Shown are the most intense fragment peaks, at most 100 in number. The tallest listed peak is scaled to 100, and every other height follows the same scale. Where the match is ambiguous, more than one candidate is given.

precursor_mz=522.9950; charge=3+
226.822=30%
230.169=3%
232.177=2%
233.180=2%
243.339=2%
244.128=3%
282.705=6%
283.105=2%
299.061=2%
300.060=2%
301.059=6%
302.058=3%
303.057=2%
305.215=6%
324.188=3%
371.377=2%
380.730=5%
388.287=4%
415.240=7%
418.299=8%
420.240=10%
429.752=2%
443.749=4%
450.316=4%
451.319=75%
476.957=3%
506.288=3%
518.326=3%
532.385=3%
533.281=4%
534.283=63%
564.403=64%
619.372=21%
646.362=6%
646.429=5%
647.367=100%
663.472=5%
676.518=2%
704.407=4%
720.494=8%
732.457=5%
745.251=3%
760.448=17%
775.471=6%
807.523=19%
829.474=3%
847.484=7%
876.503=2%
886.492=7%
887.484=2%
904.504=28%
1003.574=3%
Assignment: [TMTpro]-DNLLSGVLK[TMTpro] (prob. 0.99)
PTMs: a TMTpro tag on the N-terminus and a TMTpro tag on K9
Theoretical neutral mass: 1565.9638 Da
Share of listed intensity explained: 77%
Taxon: Bdellovibrio bacteriovorus
Measured neutral mass: 1565.963 Da
Peak identities:
ion	m/z
int SGV	244.128
y2++	282.705
tag ion	305.215
b1	420.240
y1	451.319
a2	506.288
b2	534.283
y2	564.403
a3	619.372
b3	647.367
y3	663.472
y4	720.494
a4	732.457
b4	760.448
y5	807.523
b5-H2O	829.474
b5	847.484
b6-H2O	886.492
b6-NH3	887.484
b6	904.504
b7	1003.574

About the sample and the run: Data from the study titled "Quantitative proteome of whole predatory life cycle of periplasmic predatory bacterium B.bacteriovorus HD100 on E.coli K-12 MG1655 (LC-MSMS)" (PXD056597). Biological source: Bdellovibrio bacteriovorus HD100. Sample details: strain: HD100 and K-12 MG1655; material: cell pellet; genotype: wild type; medium: Ca/HEPES buffer. The protease here was trypsin. Instrument = Orbitrap Fusion Lumos.